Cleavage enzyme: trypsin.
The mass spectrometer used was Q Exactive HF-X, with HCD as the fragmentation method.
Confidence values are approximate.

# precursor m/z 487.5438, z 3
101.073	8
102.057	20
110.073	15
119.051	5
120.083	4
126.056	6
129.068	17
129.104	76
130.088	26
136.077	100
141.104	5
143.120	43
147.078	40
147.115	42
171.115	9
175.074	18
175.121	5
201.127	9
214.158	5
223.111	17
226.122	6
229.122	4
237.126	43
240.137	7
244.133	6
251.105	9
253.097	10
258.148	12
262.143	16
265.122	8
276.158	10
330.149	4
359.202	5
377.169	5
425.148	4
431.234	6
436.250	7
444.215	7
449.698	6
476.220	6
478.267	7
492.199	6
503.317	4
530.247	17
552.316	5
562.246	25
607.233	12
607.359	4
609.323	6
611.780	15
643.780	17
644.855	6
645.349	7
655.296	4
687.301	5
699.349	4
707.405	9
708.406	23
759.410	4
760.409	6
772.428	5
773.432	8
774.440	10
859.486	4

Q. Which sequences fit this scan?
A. SSYGDDHM(ox)YIEK
Probability correct: 0.99
Alternative assignments: nothing close

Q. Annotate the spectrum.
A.
imm(E)	102.06
imm(H)	110.07
y1-H2O	129.10
y1-NH3	130.09
imm(Y)	136.08
a2	147.08
y1	147.12
b2	175.07
y2-H2O	258.15
y2	276.16
internal-GDDH	425.15
y7^2	476.22
y9-CH4SO^2	530.25
y4	552.32
y9^2	562.25
y10-CH4SO^2	611.78
y10^2	643.78
y11-CH4SO^2	655.30
y11^2	687.30
y5	699.35

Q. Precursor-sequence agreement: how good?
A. Against the calculated m/z of 487.5381, the error is +11.6 ppm.